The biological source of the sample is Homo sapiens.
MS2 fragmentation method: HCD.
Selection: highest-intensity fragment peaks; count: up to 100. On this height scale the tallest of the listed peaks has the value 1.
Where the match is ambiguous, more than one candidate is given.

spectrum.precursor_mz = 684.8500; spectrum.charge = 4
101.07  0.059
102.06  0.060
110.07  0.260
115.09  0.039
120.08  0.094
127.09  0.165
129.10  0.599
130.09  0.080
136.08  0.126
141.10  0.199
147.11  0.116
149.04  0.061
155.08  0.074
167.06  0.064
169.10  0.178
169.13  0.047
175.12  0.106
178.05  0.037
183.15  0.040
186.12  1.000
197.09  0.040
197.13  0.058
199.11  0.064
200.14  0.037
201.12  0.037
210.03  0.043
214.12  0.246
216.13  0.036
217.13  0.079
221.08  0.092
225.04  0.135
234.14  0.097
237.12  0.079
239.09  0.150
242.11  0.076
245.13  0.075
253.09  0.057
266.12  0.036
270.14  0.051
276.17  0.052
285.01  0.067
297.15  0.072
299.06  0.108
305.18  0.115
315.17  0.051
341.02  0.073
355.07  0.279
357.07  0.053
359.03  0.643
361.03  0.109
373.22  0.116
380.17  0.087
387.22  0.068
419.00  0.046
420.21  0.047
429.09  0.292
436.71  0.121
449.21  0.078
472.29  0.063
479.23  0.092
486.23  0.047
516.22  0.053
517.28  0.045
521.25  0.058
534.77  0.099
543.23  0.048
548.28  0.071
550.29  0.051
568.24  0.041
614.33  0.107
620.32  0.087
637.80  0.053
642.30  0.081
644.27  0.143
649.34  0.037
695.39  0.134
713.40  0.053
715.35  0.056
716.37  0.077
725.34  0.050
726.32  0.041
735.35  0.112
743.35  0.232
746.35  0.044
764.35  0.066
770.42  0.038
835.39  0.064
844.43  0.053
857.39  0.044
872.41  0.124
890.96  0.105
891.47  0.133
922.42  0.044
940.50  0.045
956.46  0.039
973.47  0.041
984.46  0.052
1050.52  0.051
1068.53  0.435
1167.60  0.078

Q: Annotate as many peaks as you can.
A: y1 +K = 147.11, y2 +S = 234.14, y3 +A = 305.18, y4 +D = 420.21, y5 +T = 521.25, y6 +V = 620.32, y7 +D = 735.35, y8 +H = 872.41, y8²⁺ = 436.71, y10 +PV = 1068.53, y10²⁺ = 534.77, y11 +V = 1167.60, y14²⁺ +PFK = 770.42, y17²⁺ +PGS = 890.96, y18²⁺ +V = 940.50, b2 +NV = 214.12, b3 +T = 315.17, b8 = 857.39, b9 +V = 956.46, y1-H2O = 129.10, y1-NH3 = 130.09, y2-H2O = 216.13, y10-H2O = 1050.52, b2-NH3 = 197.09, b3-H2O = 297.15, a2 = 186.12, PGS internal = 242.11, PFK internal = 373.22, GGHQ internal = 380.17, PVHD internal = 449.21, PFKV internal = 472.29, PGSPF internal = 486.23, PVHDV internal = 548.28, PGSPFK internal = 614.33, immonium Q = 101.07, immonium H = 110.07, immonium F = 120.08, immonium Y = 136.08, y17²⁺+i = 891.47

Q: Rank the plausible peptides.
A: NVTYGGHQVPGSPFKVPVHDVTDASK
Confidence in the match: almost certain

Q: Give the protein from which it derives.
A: Filamin-A (FLNA, P21333), residues 1425 to 1450.

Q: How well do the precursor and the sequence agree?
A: The theoretical value, m/z 684.8490, yields a relative error of +1.5 ppm.

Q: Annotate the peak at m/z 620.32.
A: The signal at m/z 620.32 is annotated y6: the last 6 residues (VTDASK), charge 1+.